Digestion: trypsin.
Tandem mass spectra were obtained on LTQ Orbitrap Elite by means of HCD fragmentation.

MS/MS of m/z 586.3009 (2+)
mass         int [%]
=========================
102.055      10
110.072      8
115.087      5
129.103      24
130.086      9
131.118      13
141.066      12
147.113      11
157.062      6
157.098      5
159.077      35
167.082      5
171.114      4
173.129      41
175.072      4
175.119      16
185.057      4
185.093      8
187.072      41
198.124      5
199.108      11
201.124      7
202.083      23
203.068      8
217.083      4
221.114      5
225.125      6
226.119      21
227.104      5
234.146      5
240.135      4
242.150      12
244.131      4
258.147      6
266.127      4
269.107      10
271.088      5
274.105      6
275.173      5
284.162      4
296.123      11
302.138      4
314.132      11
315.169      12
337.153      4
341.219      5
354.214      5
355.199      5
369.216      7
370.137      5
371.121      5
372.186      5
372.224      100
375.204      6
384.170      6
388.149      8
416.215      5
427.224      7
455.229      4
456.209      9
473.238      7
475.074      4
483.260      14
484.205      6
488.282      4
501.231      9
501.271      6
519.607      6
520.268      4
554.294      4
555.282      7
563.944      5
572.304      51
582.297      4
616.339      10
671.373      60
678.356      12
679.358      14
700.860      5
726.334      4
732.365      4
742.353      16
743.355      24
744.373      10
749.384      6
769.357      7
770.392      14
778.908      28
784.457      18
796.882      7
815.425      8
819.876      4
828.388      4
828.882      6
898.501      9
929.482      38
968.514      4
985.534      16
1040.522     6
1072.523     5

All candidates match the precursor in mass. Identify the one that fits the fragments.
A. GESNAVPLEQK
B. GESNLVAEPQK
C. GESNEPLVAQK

Best fit: B
Matched fragment ions of the b and y series: 8 for A, 13 for B and 8 for C.

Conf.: 99%
Fragment assignments: {"102.06": "E immonium", "129.10": "y1-H2O", "130.09": "y1-NH3", "147.11": "y1", "159.08": "a2", "187.07": "b2", "258.15": "y2-NH3", "274.11": "b3", "275.17": "y2", "315.17": "internal SNL", "354.21": "y3-H2O", "355.20": "y3-NH3", "370.14": "b4-H2O", "371.12": "b4-NH3", "372.22": "y3", "388.15": "b4", "473.24": "a5", "483.26": "y4-H2O", "484.21": "b5-NH3", "501.23": "b5", "501.27": "y4", "554.29": "y5-H2O", "555.28": "y5-NH3", "572.30": "y5", "671.37": "y6", "784.46": "y7", "898.50": "y8", "968.51": "y9-NH3", "985.53": "y9"}